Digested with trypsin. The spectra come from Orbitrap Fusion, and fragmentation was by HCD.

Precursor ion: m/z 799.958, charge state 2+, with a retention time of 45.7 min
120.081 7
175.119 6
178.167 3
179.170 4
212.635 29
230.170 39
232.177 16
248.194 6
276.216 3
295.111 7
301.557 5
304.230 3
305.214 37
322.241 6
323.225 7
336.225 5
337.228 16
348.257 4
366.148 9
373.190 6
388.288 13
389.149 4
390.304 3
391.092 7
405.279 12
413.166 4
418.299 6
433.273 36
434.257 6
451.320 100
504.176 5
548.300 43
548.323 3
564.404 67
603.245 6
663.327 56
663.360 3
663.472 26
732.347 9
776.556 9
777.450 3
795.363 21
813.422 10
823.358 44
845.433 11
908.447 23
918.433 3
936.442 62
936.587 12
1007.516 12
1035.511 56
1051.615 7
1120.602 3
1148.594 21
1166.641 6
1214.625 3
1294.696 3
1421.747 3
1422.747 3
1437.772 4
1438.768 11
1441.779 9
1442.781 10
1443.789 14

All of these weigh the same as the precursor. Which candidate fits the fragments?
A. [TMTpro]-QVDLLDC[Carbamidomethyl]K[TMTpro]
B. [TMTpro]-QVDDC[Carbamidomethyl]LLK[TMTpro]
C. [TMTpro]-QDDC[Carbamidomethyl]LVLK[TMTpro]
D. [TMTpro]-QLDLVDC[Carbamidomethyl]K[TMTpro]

Answer: C, [TMTpro]-QDDC[Carbamidomethyl]LVLK[TMTpro].

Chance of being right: 0.99
Assigned peaks: 305.214 cleaved tag, 373.190 C[Carbamidomethyl]LV internal, 389.149 DC[Carbamidomethyl]L internal, 391.092 DDC[Carbamidomethyl] internal, 405.279 a1, 433.273 b1, 451.320 y1, 504.176 DDC[Carbamidomethyl]L internal, 548.300 b2, 564.404 y2, 663.327 b3, 663.472 y3, 776.556 y4, 795.363 a4, 823.358 b4, 908.447 a5, 918.433 b5-H2O, 936.442 b5, 936.587 y5, 1007.516 a6, 1035.511 b6, 1051.615 y6, 1120.602 a7, 1148.594 b7, 1166.641 y7